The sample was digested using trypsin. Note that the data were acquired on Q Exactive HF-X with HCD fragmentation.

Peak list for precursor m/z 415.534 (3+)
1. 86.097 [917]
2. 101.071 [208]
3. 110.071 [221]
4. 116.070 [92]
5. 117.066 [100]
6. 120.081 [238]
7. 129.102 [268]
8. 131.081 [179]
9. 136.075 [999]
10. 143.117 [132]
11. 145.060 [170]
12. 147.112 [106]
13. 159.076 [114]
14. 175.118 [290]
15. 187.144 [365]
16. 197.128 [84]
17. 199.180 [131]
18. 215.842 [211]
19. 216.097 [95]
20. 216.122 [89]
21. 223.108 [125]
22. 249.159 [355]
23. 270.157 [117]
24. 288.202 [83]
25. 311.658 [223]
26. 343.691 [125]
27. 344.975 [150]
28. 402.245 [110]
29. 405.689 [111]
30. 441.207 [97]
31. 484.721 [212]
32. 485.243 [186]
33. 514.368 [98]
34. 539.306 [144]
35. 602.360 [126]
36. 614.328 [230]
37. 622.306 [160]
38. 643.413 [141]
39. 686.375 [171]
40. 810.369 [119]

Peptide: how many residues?
10 amino acid residues.

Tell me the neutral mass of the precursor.
A neutral mass of 1243.580 Da follows from (m/z − 1.00728) × 3.

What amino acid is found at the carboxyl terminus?
Arginine, written R.

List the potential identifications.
{"YISAGMHYFR": "99%"}

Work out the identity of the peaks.
136.075	immonium Y
86.097	immonium L/I
249.159	a2
175.118	y1
120.081	immonium F
311.658	y4^2
110.071	immonium H
484.721	y8^2
485.243	y3
131.081	internal SA-28
622.306	y4
810.369	y6
159.076	internal SA
405.689	y6^2
441.207	y7^2
216.097	internal SAG

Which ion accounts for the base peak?
m/z 136.075 is assigned as immonium Y, that is, the immonium ion of tyrosine.